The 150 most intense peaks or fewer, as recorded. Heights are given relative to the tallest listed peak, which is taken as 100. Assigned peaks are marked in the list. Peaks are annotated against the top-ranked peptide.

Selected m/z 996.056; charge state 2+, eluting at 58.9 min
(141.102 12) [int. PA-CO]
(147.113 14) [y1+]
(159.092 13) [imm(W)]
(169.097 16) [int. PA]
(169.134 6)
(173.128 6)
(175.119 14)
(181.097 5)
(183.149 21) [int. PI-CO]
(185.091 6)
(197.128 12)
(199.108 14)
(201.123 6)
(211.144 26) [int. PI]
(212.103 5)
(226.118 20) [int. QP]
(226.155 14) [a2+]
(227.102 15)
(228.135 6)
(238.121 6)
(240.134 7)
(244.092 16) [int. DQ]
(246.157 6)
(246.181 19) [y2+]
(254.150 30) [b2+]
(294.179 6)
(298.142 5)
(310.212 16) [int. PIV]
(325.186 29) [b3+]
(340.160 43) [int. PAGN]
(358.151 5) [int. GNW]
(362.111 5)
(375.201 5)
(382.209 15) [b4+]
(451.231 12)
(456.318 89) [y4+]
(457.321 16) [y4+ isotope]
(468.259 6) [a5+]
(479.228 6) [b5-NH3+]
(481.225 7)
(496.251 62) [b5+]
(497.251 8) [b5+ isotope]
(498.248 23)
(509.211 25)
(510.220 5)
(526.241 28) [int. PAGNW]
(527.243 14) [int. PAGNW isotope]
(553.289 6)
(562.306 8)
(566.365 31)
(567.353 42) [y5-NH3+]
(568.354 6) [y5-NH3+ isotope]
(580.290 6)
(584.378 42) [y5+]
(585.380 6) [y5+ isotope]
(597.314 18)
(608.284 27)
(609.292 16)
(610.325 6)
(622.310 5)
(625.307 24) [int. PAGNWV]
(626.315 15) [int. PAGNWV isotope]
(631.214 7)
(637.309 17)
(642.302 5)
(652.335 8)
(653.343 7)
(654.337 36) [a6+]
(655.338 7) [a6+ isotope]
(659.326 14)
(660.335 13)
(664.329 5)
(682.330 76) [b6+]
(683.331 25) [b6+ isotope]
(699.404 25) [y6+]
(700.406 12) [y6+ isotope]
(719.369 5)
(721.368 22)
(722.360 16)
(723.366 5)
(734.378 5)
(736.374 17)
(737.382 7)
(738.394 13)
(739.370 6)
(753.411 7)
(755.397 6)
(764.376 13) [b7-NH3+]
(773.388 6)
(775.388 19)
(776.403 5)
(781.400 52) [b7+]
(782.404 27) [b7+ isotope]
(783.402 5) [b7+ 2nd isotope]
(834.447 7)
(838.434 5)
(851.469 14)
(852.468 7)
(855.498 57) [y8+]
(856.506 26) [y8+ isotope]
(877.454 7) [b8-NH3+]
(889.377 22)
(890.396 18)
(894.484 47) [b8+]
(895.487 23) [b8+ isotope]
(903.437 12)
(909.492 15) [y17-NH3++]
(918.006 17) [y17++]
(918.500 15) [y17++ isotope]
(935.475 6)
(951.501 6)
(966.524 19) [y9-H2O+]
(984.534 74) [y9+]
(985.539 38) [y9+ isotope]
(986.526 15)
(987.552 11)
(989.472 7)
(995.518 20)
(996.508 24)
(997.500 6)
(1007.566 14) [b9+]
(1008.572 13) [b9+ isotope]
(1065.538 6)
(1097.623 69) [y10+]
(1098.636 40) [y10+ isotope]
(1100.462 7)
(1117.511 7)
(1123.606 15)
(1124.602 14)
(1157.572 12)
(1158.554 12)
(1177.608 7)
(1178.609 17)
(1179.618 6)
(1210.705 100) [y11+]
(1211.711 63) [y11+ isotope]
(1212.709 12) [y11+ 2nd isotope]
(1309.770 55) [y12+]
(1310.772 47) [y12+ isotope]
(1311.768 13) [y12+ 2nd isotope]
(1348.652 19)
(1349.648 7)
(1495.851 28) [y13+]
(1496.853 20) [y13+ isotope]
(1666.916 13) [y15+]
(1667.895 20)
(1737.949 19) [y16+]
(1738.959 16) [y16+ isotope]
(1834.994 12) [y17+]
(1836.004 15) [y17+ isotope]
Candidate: [+57.0215]-VPAGNWVLIEGVDQPIVK
Chance of being right: 0.75

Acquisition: Material from Homo sapiens was analysed. Experimental condition: strain: HEK293T; material: cells; treatment: paclitaxel (mitotic arrest); time: mitosis; medium: DMEM with 10% fetal bovine serum; extract: anti-FLAG immunoprecipitation, in-gel digest. Digestion: trypsin. Acquired on Q Exactive HF with HCD.